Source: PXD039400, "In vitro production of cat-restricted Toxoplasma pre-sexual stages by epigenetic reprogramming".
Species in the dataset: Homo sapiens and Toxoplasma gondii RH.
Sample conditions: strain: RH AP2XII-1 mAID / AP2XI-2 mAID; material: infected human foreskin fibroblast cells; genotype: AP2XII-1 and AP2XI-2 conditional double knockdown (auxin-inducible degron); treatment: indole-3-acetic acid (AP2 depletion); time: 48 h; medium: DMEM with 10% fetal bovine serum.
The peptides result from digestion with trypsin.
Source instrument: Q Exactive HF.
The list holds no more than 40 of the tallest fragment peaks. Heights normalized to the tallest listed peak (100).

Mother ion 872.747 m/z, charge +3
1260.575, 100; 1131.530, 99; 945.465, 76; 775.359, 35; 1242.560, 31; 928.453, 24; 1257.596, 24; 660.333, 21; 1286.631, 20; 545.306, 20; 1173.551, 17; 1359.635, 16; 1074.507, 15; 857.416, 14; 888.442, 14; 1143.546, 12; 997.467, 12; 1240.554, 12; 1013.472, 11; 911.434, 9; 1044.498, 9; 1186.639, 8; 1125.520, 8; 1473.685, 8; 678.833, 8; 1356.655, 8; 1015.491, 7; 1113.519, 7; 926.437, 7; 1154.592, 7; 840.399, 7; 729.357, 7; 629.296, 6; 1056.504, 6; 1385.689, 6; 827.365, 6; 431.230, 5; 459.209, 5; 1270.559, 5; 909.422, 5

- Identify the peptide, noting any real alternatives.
  1. FPVSPSNQASQNVEGEGLDDAALDR | very strong

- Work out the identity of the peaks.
  y5 = 545.306 | y6 = 660.333 | y7 = 775.359 | y8 = 888.442 | y9 = 945.465 | y10 = 1074.507 | y11 = 1131.530 | y12 = 1260.575 | y13 = 1359.635 | y14 = 1473.685 | b4 = 431.230 | b7 = 729.357 | b8 = 857.416 | b9 = 928.453 | b10 = 1015.491 | b11 = 1143.546 | b12 = 1257.596 | b13 = 1356.655 | y10-H2O = 1056.504 | y11-H2O = 1113.519 | y12-H2O = 1242.560 | b9-NH3 = 911.434 | b10-H2O = 997.467 | b12-NH3 = 1240.554

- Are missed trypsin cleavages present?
  Missed cleavages: none.